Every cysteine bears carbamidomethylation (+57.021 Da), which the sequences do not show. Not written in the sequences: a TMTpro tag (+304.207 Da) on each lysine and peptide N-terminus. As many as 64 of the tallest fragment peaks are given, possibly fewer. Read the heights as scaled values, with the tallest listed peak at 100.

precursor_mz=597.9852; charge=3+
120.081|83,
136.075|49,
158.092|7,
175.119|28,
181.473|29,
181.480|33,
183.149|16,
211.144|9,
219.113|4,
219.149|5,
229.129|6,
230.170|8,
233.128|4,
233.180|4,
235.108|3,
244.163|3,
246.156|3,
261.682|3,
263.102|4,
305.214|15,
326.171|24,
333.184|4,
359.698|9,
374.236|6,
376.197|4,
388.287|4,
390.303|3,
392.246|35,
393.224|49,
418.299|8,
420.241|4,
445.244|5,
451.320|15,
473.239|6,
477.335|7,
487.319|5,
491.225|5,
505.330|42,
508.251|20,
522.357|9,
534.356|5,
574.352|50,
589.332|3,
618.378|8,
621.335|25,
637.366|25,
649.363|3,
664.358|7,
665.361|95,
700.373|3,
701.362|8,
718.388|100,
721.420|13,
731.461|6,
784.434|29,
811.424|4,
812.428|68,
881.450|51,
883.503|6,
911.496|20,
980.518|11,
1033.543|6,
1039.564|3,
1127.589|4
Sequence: SLCFVYPLDFAR
Assignment confidence: confident, 99%
Modified residues: only the fixed ones
Calculated mass: 1790.9350 Da
Explained intensity: 77%
Bonds covered: 11 of 11
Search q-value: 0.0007
Peak identities: 175.119: y1, 246.156: y2, 393.224: y3, 508.251: y4, 621.335: y5, 718.388: y6, 359.698: y6^2+, 881.450: y7, 980.518: y8, 1127.589: y9, 392.246: b1, 505.330: b2, 665.361: b3, 812.428: b4, 911.496: b5, 158.092: y1-NH3, 229.129: y2-NH3, 376.197: y3-NH3, 491.225: y4-NH3, 700.373: y6-H2O, 701.362: y6-NH3, 487.319: b2-H2O, 477.335: a2, 637.366: a3, 784.434: a4, 883.503: a5, 183.149: int. PL-CO, 211.144: int. PL, 219.113: int. FA, 235.108: int. DF-CO, 263.102: int. DF, 326.171: int. PLD, 473.239: int. PLDF, 120.081: imm F, 136.075: imm Y, 305.214: cleaved tag

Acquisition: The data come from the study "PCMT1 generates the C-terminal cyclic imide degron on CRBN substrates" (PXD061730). The study's record names Homo sapiens and Mus musculus. The study tests whether the enzyme PCMT1 forms the C-terminal cyclic imide degron recognised by cereblon (CRBN), and how PCMT1 and CRBN regulate substrates such as GLUL and PPA1. The deposited runs are high-pH fractions of one TMT-multiplexed proteome of hippocampus from wild-type and Crbn knockout mice, with 4 mice per genotype. The sample: run type: fraction series; material: hippocampus; tmt channels: wild type and Crbn knockout mice (4 each); fraction: 7. Digestion enzyme: trypsin. For these measurements the instrument was Orbitrap Eclipse and fragmentation was done by HCD.